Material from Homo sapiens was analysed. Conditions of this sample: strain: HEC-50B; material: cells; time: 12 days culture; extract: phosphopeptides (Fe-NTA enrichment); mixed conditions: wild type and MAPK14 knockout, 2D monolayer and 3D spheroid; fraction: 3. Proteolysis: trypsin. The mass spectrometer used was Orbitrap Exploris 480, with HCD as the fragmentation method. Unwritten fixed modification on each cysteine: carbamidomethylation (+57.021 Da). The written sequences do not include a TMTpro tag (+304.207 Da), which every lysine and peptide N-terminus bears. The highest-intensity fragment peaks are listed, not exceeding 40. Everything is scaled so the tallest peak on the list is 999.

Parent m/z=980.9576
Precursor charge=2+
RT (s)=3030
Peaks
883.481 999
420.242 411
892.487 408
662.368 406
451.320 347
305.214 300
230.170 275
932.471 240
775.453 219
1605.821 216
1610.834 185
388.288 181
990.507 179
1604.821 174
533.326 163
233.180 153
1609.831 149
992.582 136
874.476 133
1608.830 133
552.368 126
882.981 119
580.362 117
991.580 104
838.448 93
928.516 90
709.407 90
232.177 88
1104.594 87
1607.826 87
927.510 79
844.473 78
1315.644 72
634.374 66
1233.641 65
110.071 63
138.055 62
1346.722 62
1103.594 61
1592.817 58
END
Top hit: DIEIS(ph)T(ph)EEEK
Est. probability: 0.99
Formula: C65[13C]14H133N13[15N]4O35P2 | Mass error: +1.5 ppm | Matched intensity: 32% | Species: Homo sapiens | Precursor neutral mass: 1959.901 Da
Peak identities: 305.214 = cleaved tag | 420.242 = b(1) | 451.320 = y(1) | 533.326 = b(2) | 580.362 = y(2) | 634.374 = a(3) | 662.368 = b(3) | 709.407 = y(3) | 775.453 = b(4) | 838.448 = y(4) | 844.473 = b(5)-98